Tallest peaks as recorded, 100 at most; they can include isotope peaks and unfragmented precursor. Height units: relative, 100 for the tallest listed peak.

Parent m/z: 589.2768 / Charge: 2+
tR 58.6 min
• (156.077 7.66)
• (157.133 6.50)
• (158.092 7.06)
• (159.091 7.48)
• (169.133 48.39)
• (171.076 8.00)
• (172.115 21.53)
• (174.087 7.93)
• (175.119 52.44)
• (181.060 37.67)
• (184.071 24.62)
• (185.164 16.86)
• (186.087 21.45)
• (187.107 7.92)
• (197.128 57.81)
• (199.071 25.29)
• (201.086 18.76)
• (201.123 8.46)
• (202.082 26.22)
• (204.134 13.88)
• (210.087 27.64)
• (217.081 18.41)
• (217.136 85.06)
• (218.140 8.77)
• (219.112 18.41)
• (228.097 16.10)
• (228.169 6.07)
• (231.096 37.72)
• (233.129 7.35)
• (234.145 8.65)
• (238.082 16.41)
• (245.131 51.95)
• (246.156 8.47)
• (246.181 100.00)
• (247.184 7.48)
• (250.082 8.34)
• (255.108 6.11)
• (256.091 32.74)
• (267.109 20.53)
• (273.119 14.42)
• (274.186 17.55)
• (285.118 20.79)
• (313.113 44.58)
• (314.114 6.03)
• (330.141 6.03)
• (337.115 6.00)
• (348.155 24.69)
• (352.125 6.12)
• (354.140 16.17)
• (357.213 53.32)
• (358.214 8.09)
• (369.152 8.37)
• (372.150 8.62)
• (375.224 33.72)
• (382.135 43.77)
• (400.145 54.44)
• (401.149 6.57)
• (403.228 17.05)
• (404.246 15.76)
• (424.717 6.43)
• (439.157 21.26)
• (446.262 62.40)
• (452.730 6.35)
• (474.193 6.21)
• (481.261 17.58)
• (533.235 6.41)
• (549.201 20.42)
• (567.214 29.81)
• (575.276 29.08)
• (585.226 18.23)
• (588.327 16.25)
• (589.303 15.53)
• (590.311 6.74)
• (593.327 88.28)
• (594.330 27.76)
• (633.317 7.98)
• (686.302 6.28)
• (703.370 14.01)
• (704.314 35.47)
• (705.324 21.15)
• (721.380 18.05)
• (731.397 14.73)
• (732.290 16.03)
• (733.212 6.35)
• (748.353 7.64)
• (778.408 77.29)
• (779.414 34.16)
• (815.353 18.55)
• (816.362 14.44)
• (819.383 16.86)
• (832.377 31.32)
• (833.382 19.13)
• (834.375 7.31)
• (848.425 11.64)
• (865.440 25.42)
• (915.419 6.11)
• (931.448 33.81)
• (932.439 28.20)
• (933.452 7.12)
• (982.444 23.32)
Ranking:
* (pyro)-QSGGSGQFAEVK 99%
Mods: cyclisation to pyroglutamate on the N-terminus; Chemical formula: C50H76N14O19; Error: -1.8 ppm; Precursor neutral mass: 1176.539 Da; Residues whose order the peaks leave open: Q1-S2, V11-K12
What each peak is:
246.181,y2
375.224,y3
446.262,y4
593.327,y5
721.380,y6
778.408,y7
865.440,y8
199.071,b2
256.091,b3
313.113,b4
400.145,b5
585.226,b7
732.290,b8
228.169,y2-H2O
357.213,y3-H2O
703.370,y6-H2O
848.425,y8-NH3
424.717,y8-NH3++
452.730,y9-H2O++
181.060,b2-H2O
238.082,b3-H2O
382.135,b5-H2O
439.157,b6-H2O
567.214,b7-H2O
171.076,a2
228.097,a3
285.118,a4
372.150,a5
158.092,int. GQ-CO
184.071,int. SGG-H2O
186.087,int. GQ
201.086,int. AE
202.082,int. SGG
219.112,int. FA
255.108,int. SGQ-H2O
273.119,int. SGQ
330.141,int. GSGQ
348.155,int. FAE
247.184,y2 M+1
314.114,b4 M+1
358.214,y3-H2O M+1
401.149,b5 M+1
594.330,y5 M+1
779.414,y7 M+1
Probably mixed in: MLVQEGDEVR (2+), giving y1 175.119, b2 245.131, y2 274.186, y3 403.228, y5 575.276, y6 704.314, y7 832.377, y8 931.448

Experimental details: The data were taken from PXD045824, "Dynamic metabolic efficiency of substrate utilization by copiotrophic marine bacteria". The study covers Alteromonas macleodii and Ruegeria pomeroyi DSS-3. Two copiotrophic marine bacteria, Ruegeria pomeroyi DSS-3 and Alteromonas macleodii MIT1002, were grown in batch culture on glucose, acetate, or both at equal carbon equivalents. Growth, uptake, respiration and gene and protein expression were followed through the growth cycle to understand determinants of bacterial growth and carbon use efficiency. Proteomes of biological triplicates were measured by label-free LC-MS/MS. Proteins were subjected to digestion with trypsin. Tandem mass spectra were obtained on Orbitrap Fusion.